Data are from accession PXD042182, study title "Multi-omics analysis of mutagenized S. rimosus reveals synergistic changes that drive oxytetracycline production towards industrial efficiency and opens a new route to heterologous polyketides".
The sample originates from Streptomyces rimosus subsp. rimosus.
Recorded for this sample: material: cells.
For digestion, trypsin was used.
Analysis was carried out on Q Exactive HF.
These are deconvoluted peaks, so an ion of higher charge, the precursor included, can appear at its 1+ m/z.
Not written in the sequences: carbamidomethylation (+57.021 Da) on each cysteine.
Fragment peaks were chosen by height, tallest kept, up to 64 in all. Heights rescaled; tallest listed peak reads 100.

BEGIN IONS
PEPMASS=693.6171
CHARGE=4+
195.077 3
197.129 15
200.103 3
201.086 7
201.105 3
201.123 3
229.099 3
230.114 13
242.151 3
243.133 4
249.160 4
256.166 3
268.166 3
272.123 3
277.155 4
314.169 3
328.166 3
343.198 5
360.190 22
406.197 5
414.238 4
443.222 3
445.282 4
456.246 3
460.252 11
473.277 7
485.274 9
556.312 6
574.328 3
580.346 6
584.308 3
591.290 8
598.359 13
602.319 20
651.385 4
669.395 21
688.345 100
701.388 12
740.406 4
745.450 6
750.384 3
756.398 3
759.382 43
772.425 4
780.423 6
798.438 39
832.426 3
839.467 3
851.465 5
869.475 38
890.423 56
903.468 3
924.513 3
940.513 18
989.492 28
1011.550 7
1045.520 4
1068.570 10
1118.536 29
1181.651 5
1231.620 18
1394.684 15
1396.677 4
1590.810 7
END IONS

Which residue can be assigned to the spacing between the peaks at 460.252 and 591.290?
Peak-to-peak difference 131.038; matches methionine (M), residue mass 131.040.

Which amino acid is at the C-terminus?
That is arginine (R).

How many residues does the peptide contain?
27 amino acid residues.

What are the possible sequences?
  TQLAALAEAAAGLPVYLEVMAPMVADR, 0.99

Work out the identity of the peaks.
197.129 (int PV), 200.103 (int AAG), 201.086 (int AE), 201.105 (int PM-CO), 229.099 (int PM), 230.114 (b2+), 242.151 (int QL), 243.133 (int LE), 249.160 (int YL-CO), 256.166 (int LAA), 268.166 (int GLP), 272.123 (int AEA), 277.155 (int YL), 314.169 (int LAE), 343.198 (b3+), 360.190 (int PVY), 406.197 (int YLE), 414.238 (b4+), 443.222 (y4-NH3+), 460.252 (y4+), 473.277 (int LPVY), 485.274 (b5+), 580.346 (b6-H2O+), 591.290 (y5+), 598.359 (b6+), 602.319 (int PVYLE), 651.385 (b7-H2O+), 669.395 (b7+), 688.345 (y6+), 701.388 (int PVYLEV), 759.382 (y7+), 780.423 (b8-H2O+), 798.438 (b8+), 851.465 (b9-H2O+), 869.475 (b9+), 890.423 (y8+), 940.513 (b10+), 989.492 (y9+), 1011.550 (b11+), 1068.570 (b12+), 1118.536 (y10+), 1181.651 (b13+), 1231.620 (y11+), 1394.684 (y12+), 1590.810 (y14+)

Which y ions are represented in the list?
y4, y5, y6, y7, y8, y9, y10, y11, y12 and y14.